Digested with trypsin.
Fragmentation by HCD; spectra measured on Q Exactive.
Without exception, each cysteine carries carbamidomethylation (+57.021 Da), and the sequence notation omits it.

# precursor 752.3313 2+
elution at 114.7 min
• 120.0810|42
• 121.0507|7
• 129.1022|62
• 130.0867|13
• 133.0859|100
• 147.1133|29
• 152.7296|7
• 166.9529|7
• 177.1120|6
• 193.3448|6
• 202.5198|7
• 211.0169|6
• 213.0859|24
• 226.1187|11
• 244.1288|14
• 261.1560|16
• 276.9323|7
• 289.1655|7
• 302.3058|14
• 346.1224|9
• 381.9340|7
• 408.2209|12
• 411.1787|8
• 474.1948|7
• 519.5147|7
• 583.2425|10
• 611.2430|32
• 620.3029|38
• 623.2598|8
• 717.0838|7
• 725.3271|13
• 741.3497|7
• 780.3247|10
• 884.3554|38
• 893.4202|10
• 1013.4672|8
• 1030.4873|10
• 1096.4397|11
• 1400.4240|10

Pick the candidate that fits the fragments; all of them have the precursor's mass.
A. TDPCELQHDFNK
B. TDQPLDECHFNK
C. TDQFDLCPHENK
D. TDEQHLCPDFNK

The answer is D. Tally of matched b and y ions: 5 for A, 4 for B, 2 for C and 11 for D.

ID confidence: 99%
Fragment matches: 129.1022 = y1-18; 120.0810 = Imm-F; 884.3554 = b7; 620.3029 = y5; 611.2430 = b5; 147.1133 = y1; 213.0859 = PD internal; 261.1560 = y2; 244.1288 = y2-17; 130.0867 = y1-17; 408.2209 = y3; 1096.4397 = b9; 893.4202 = y7; 1030.4873 = y8; 780.3247 = y6; 346.1224 = b3; 411.1787 = HLC internal; 1013.4672 = y8-17